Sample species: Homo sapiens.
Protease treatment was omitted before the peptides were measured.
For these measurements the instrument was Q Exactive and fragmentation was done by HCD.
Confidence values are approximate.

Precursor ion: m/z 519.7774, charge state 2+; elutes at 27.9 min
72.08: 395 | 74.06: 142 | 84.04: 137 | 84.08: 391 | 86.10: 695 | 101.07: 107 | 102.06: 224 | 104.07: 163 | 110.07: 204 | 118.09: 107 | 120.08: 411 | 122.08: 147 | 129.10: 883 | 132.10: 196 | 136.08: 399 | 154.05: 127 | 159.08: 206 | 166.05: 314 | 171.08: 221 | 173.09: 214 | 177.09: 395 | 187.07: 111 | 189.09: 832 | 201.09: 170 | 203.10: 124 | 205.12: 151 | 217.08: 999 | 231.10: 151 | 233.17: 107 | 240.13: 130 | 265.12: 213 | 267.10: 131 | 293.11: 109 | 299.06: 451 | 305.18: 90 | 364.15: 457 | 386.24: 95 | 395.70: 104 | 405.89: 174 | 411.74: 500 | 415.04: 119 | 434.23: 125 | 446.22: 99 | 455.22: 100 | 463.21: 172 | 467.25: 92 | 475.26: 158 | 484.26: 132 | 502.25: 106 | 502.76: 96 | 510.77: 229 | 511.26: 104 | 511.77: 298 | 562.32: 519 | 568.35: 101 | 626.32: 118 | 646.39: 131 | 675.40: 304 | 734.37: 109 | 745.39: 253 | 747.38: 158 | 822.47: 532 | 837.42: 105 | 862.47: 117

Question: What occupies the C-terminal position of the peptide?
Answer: Alanine, i.e. A.

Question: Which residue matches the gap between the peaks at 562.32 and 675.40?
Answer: The gap amounts to 113.08; the matching residue is leucine or isoleucine (L/I) at residue mass 113.08.

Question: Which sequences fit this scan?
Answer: SEFIKEKSA [99%]

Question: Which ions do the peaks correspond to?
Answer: b(2) at 217.08, a(2) at 189.09, imm L/I at 86.10, y(7) at 822.47, y(5) at 562.32, y(7)²⁺ at 411.74, b(3) at 364.15, imm F at 120.08, y(2) at 177.09, imm K-NH3 at 84.08, y(6) at 675.40, prec-H2O²⁺ at 510.77, imm E at 102.06, y(2)-H2O at 159.08, b(8)²⁺ at 475.26, imm E-H2O at 84.04, y(4) at 434.23, b(7) at 862.47, b(6) at 734.37, int KEK at 386.24, y(8)-H2O²⁺ at 467.25, y(3) at 305.18

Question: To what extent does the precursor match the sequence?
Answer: m/z calculated: 519.7769. Resulting error: +0.9 ppm.

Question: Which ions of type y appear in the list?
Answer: y2, y3, y4, y5, y6 and y7.

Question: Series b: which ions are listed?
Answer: b2, b3, b6, b7 and b8.